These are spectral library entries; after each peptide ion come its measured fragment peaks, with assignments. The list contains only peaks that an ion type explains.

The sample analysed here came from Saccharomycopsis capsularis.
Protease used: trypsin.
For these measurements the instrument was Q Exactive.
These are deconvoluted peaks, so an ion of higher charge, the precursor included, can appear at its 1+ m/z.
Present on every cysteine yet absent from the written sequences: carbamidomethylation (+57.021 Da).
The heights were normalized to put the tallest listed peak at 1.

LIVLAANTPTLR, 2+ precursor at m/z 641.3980
158.091 0.021 = y1-17
175.118 0.151 = y1
181.096 0.019 = int(TP-18)
185.128 0.082 = int(LA)
185.164 0.272 = int(IV-28)
199.107 0.028 = int(TP)
199.180 0.799 = a2
213.159 0.256 = int(IV)
227.175 1.000 = b2
284.195 0.117 = int(VLA)
326.243 0.382 = b3
397.278 0.065 = int(IVLA)
469.276 0.051 = y4-17
486.303 0.189 = y4
587.350 0.074 = y5
701.392 0.260 = y6
755.398 0.023 = y7-17
772.426 0.490 = y7
826.438 0.063 = y8-17
843.464 0.720 = y8
939.522 0.029 = y9-17
956.545 0.428 = y9
1055.613 0.306 = y10
Probability correct: 99%